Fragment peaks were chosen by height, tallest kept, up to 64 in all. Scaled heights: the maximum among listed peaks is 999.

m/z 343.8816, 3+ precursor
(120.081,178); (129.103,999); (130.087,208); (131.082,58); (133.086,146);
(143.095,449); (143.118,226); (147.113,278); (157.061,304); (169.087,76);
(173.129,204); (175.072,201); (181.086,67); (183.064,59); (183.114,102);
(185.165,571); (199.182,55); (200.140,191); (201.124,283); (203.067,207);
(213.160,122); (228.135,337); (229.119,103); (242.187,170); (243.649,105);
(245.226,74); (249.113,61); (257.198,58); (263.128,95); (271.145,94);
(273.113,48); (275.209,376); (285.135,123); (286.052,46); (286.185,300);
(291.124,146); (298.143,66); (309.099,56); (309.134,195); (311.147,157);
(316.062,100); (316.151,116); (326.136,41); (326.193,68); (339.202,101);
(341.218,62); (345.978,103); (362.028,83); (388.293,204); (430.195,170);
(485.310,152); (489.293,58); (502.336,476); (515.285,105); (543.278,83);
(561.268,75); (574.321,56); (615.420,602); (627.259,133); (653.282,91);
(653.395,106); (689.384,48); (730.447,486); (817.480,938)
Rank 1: VLSDINLKK
Confidence: 99%
Modifications: none
Calculated monoisotopic mass: 1028.6230 Da
Explained intensity: 49%
Bond coverage: 7 of 8
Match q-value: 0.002
Taxon: Homo sapiens
Observed mass: 1028.623 Da
Stretches of unproven order: V1-L2
Marked peaks: y1 at 147.113; y2 at 275.209; y3 at 388.293; y4 at 502.336; y5 at 615.420; y6 at 730.447; y7 at 817.480; b2 at 213.160; y1-H2O at 129.103; y1-NH3 at 130.087; y2-H2O at 257.198; y4-NH3 at 485.310; a2 at 185.165; int LSD-H2O at 298.143; int LSD at 316.151; int INL at 341.218; int SDIN at 430.195

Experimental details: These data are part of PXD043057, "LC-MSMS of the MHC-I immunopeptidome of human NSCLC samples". Organism: Homo sapiens. Proteogenomic study of the MHC class I immunopeptidome of primary non-small cell lung cancer tumors, using sample-specific RNA-seq databases to identify MHC I-associated peptides and classify them as mutated or unmutated tumor antigens. All runs are tumor samples from individual patients, some injected twice, with no treatment or control groups. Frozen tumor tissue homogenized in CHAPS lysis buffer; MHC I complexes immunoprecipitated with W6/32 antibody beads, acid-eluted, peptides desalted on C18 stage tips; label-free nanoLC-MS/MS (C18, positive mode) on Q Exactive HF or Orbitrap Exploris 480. Experimental condition: material: lung tumor tissue; clinical group: non-small cell lung carcinoma; extract: MHC class I immunoprecipitation (W6/32), eluted peptides. No digest: the peptides were measured without adding a protease.